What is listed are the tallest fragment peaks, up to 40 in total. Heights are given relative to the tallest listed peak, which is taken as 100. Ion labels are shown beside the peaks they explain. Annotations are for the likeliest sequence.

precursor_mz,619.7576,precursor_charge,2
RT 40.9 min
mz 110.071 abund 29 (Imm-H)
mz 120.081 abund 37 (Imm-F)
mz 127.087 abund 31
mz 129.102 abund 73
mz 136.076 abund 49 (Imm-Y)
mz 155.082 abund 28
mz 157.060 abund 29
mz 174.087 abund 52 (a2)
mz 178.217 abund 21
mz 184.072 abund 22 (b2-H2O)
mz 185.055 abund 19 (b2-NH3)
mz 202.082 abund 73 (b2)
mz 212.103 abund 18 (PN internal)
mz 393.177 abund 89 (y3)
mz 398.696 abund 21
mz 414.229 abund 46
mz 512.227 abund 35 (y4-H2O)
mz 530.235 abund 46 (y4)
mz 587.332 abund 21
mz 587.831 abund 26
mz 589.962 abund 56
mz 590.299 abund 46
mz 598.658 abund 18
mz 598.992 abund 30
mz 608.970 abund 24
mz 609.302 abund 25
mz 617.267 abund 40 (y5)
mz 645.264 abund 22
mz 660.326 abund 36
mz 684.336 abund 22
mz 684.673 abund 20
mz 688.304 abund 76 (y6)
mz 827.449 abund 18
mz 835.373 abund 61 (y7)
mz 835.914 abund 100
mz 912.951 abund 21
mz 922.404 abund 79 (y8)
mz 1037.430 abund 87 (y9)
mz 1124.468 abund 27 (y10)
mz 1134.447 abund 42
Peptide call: NSDSFASHPNY (99%)
PTMs: none; Bonds covered: 8 of 10; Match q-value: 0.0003; From protein: Aldo-keto reductase family 1 member C3 (AKR1C3, P42330); Residues whose order the peaks leave open: P9-Y11

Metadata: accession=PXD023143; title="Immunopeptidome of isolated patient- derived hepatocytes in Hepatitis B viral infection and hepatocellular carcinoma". Species of origin: Homo sapiens. Recorded for this sample: extract: HLA-I bound peptides (immunoprecipitation). Measurement was carried out with no protease digestion. For these measurements the instrument was Orbitrap Fusion Lumos and fragmentation was done by HCD.